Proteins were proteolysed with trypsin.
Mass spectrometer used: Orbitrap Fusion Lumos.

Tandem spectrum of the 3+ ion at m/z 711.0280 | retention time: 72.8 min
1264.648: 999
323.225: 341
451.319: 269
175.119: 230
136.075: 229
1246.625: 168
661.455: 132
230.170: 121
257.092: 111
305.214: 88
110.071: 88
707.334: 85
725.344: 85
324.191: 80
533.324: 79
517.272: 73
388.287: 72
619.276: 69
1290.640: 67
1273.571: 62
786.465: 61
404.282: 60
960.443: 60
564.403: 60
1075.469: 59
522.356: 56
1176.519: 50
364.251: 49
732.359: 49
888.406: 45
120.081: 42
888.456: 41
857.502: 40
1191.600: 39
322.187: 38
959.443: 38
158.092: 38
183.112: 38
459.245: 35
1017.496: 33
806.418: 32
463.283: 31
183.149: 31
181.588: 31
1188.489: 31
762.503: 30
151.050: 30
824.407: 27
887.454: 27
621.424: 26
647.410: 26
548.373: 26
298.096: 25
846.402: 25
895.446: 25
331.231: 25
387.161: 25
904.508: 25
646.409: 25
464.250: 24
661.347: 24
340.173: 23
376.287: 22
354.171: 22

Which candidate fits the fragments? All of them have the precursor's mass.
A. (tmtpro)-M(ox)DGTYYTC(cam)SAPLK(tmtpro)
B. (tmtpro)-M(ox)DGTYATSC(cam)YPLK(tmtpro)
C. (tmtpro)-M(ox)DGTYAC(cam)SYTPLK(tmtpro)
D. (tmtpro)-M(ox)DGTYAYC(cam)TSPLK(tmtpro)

Candidate C, (tmtpro)-M(ox)DGTYAC(cam)SYTPLK(tmtpro).

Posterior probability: 0.99
Peaks accounted for: 136.075 is imm Y | 305.214 is cleaved tag | 331.231 is y3++ | 451.319 is y1 | 463.283 is y5++ | 564.403 is y2 | 661.347 is b4-CH4SO | 661.455 is y3 | 707.334 is b4-H2O | 725.344 is b4 | 762.503 is y4 | 824.407 is b5-CH4SO | 888.406 is b5 | 895.446 is b6-CH4SO | 959.443 is b6 | 1188.489 is b8-H2O